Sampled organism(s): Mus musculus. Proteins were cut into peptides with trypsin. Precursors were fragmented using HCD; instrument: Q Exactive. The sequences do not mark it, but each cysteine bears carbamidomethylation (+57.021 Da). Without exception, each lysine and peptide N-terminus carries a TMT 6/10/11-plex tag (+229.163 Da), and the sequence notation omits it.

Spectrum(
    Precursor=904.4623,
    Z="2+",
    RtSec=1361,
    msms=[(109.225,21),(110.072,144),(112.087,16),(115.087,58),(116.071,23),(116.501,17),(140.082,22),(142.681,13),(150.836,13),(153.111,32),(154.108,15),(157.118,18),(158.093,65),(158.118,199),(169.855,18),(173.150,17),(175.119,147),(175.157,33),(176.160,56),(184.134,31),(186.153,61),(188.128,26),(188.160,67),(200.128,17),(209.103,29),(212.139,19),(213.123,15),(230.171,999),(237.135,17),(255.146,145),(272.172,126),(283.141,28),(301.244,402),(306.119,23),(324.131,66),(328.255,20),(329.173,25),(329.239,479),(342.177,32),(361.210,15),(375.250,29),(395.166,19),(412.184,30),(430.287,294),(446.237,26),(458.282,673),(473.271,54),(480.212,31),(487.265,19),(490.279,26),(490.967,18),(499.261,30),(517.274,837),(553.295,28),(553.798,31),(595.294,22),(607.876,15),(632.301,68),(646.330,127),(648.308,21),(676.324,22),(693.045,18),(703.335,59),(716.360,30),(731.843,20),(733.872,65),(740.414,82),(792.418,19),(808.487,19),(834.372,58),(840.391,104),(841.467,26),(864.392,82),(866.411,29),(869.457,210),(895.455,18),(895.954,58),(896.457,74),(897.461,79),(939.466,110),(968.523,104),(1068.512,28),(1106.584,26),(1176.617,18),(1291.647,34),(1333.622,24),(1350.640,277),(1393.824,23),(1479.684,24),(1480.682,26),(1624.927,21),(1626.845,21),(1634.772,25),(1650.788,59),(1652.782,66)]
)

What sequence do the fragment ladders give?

With m/z 904.4623 and charge 2+, the precursor has a neutral mass of 1806.910 Da.

We read the y series from the C-terminus, starting from water plus a proton (19.018):
y1 175.119: +156.101 = R
y2 272.172: +97.053 = P
y4 446.237: +174.065 = maybe S + S
y5 517.274: +71.037 = A
y6 632.301: +115.027 = D
y7 703.335: +71.034 = A
y8 840.391: +137.056 = H
y9 939.466: +99.075 = V
y10 1068.512: +129.046 = E
y(n) 1350.640: +282.128 = an unassigned stretch
y(n) 1479.684: +129.044 = E
Remainder from the last y ion to MH+: 328.23 = V with the terminal +229.16

In the b series, reading runs from the N-terminus and begins at a proton (1.007):
b1 329.239: +328.232 = V with the terminal +229.16
b2 458.282: +129.043 = E
b(n) 740.414: +282.132 = an unassigned stretch
b(n) 869.457: +129.043 = E
b(n) 968.523: +99.066 = V
b(n) 1176.617: +208.094 = possibly A + H (order not shown)
b(n) 1291.647: +115.030 = D

So far the sequence reads VE<gap 282.132>EVHADA<gap 174.065>PR, with masses in place of the unread parts.

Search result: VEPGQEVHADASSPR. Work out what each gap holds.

The gap of 282.132 is PGQ, calculated 282.133.
The gap of 174.065 is SS, calculated 174.064.
Calculated mass 1806.906 Da; observed 1806.910 Da.

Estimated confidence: confident
Fragment assignments: 110.07 is immonium H | 112.09 is immonium R-17 | 158.09 is y1-17 | 175.12 is y1 | 209.10 is int(HA) | 230.17 is intact tag | 237.14 is int(VH) | 255.15 is y2-17 | 272.17 is y2 | 283.14 is int(PGQ) | 301.24 is a1 | 324.13 is int(HAD) | 329.24 is b1 | 342.18 is y3-17 | 395.17 is int(HADA) | 412.18 is y8-17(2+) | 430.29 is a2 | 446.24 is y4 | 458.28 is b2 | 499.26 is y5-18 | 517.27 is y5 | 553.30 is b8(2+) | 553.80 is b8(2+) M+1 | 632.30 is y6 | 646.33 is b10(2+) | 648.31 is int(PGQEVH) | 703.34 is y7 | 716.36 is b12-18(2+) | 740.41 is b5 | 840.39 is y8 | 841.47 is a6 | 869.46 is b6 | 895.46 is p-18(2+) | 895.95 is p-17(2+) | 896.46 is p-17(2+) M+1 | 939.47 is y9 | 968.52 is b7 | 1068.51 is y10 | 1176.62 is b9 | 1291.65 is b10 | 1333.62 is y13-17 | 1350.64 is y13 | 1479.68 is y14 | 1480.68 is y14 M+1